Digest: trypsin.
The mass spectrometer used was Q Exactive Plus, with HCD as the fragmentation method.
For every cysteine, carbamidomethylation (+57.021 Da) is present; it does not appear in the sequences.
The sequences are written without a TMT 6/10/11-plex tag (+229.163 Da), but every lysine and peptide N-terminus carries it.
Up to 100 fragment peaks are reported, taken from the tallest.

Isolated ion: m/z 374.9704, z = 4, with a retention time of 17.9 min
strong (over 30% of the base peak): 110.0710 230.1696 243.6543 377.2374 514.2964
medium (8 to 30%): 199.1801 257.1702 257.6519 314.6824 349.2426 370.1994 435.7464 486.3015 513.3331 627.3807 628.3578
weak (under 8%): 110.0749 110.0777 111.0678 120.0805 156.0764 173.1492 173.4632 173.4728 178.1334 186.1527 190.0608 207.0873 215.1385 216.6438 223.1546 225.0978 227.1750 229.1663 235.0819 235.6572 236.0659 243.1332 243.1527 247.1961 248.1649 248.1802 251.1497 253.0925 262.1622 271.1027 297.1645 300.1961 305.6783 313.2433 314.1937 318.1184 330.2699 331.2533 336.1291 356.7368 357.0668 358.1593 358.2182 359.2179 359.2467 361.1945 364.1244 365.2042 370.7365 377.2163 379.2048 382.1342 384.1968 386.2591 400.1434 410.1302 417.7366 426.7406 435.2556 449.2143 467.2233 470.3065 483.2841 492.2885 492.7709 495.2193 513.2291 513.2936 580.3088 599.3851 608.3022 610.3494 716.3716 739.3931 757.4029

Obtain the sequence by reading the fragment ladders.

With a charge of 4+, the precursor at m/z 374.9704 amounts to 1495.852 Da as a neutral molecule.

y ladder, read from the C-terminal end, beginning with water plus a proton (19.018):
y2 513.3331: +494.3153 = a gap consistent with H + K(+229.16)
y3 628.3578: +115.0247 = D
y4 757.4029: +129.0451 = E
Remainder from the last y ion to MH+: 739.46 = an open gap

Series: b; read from: N-terminus; start: a proton (1.007):
b1 377.2374: +376.2301 = F with the terminal +229.16
b2 514.2964: +137.0590 = H
b3 627.3807: +113.0843 = L/I

The complement of y 757.4029 lies 113.08 from b 627.3807: L/I

That gives FHLLED{494.3153}; these steps do not settle the rest. L is written for L/I.

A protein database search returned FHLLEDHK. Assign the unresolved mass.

HK[TMT6plex] accounts for the 494.3153 gap (calc. 494.317).
Calculated mass 1495.855 Da; observed 1495.852 Da.

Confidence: 99%
Peak assignments: 513.3331: y(2), 257.1702: y(2)²⁺, 628.3578: y(3), 314.6824: y(3)²⁺, 757.4029: y(4), 379.2048: y(4)²⁺, 435.7464: y(5)²⁺, 492.2885: y(6)²⁺, 377.2374: b(1), 514.2964: b(2), 257.6519: b(2)²⁺, 627.3807: b(3), 314.1937: b(3)²⁺, 370.7365: b(4)²⁺, 435.2556: b(5)²⁺, 492.7709: b(6)²⁺, 359.2467: y(1)-NH3, 610.3494: y(3)-H2O, 305.6783: y(3)-H2O²⁺, 739.3931: y(4)-H2O, 370.1994: y(4)-H2O²⁺, 426.7406: y(5)-H2O²⁺, 483.2841: y(6)-H2O²⁺, 349.2426: a(1), 486.3015: a(2), 599.3851: a(3), 199.1801: internal-LL-CO, 215.1385: internal-LE-CO, 223.1546: internal-HL-CO, 225.0978: internal-DH-CO, 227.1750: internal-LL, 243.1332: internal-LE, 251.1497: internal-HL, 253.0925: internal-DH, 358.1593: internal-LED, 364.1244: internal-EDH-H2O, 382.1342: internal-EDH, 495.2193: internal-LEDH, 110.0710: imm H, 120.0805: imm F, 230.1696: intact tag